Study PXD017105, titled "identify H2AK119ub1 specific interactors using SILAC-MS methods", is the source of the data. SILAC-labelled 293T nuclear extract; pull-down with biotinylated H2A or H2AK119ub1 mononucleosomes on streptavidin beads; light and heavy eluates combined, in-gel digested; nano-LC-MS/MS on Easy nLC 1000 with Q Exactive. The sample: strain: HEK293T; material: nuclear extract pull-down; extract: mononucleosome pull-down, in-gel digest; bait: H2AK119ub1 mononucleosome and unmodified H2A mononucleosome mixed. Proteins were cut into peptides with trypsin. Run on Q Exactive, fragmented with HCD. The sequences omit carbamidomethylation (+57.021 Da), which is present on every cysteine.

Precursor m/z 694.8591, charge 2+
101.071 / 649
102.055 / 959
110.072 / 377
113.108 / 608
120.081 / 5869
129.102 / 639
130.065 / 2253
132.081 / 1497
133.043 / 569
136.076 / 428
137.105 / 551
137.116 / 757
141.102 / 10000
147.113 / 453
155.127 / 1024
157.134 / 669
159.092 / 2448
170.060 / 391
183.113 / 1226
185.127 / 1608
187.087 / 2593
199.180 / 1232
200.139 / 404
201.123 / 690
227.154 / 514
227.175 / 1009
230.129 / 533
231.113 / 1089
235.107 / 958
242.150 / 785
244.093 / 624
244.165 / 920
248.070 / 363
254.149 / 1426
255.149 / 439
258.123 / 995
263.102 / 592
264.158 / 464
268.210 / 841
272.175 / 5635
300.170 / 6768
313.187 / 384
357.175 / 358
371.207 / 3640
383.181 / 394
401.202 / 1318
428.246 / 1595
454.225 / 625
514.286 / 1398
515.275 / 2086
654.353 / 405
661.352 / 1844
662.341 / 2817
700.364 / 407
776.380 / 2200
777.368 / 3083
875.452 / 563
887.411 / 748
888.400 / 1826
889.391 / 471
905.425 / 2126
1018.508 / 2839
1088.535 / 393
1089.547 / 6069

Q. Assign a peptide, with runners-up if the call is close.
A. LWALQDFSCLK(+8)
ID confidence: near certain

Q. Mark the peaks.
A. {"y1": 155.13, "y2": 268.21, "y3": 428.25, "y4": 515.28, "y5": 662.34, "y6": 777.37, "y7": 905.43, "y8": 1018.51, "y9": 1089.55, "b2": 300.17, "b3": 371.21, "y1-H2O": 137.12, "y7-H2O": 887.41, "y7-NH3": 888.40, "a2": 272.18, "AL-CO internal": 157.13, "AL internal": 185.13, "WA-CO internal": 230.13, "FS internal": 235.11, "LQ internal": 242.15, "QD internal": 244.09, "SC internal": 248.07, "WA internal": 258.12, "DF internal": 263.10, "ALQ internal": 313.19, "LQD internal": 357.18, "Q immonium": 101.07, "F immonium": 120.08, "C(cam) immonium": 133.04, "W immonium": 159.09}

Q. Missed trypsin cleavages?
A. No missed sites.

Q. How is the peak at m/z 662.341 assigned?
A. The m/z 662.341 peak is y5, meaning the last 5 residues (FSCLK), charge 1+.

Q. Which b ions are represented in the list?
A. b2 and b3.